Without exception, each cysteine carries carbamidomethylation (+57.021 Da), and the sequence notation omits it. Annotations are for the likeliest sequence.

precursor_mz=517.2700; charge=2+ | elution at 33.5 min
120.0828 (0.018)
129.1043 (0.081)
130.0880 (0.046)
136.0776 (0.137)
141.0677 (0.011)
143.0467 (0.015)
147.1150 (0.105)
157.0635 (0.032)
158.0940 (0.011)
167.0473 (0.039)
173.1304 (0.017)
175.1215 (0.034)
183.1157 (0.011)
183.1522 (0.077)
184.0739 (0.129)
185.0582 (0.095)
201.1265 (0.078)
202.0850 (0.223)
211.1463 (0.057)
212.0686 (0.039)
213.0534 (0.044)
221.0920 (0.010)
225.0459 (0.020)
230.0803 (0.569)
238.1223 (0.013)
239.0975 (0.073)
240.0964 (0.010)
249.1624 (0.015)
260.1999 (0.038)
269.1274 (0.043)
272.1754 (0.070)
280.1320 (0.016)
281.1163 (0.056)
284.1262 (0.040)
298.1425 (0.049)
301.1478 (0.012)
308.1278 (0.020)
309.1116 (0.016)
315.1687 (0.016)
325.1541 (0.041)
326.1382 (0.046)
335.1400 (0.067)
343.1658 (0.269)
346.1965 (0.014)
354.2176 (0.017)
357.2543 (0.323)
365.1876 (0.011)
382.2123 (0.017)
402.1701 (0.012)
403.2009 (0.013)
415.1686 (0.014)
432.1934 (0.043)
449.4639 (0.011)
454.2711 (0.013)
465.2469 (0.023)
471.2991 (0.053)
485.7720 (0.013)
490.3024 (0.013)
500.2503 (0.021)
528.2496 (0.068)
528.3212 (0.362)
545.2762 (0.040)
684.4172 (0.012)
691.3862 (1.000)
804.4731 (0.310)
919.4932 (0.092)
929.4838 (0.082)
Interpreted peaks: 147.1150 y1 | 260.1999 y2 | 357.2543 y3 | 471.2991 y4 | 528.3212 y5 | 691.3862 y6 | 346.1965 y6++ | 804.4731 y7 | 919.4932 y8 | 230.0803 b2 | 343.1658 b3 | 129.1043 y1-H2O | 130.0880 y1-NH3 | 454.2711 y4-NH3 | 212.0686 b2-H2O | 213.0534 b2-NH3 | 325.1541 b3-H2O | 326.1382 b3-NH3 | 202.0850 a2 | 315.1687 a3 | 183.1522 int(PI-CO) | 211.1463 int(PI) | 269.1274 int(GNP) | 335.1400 int(YGN) | 382.2123 int(GNPI) | 432.1934 int(YGNP) | 136.0776 imm Y
Peptide candidates:
1. NDIYGNPIK | 90%
Elemental formula: C46H72N12O15
Error: +1.4 ppm
Observed mass: 1032.525 Da

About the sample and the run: Taxonomy: Homo sapiens. Which fragmentation method? HCD.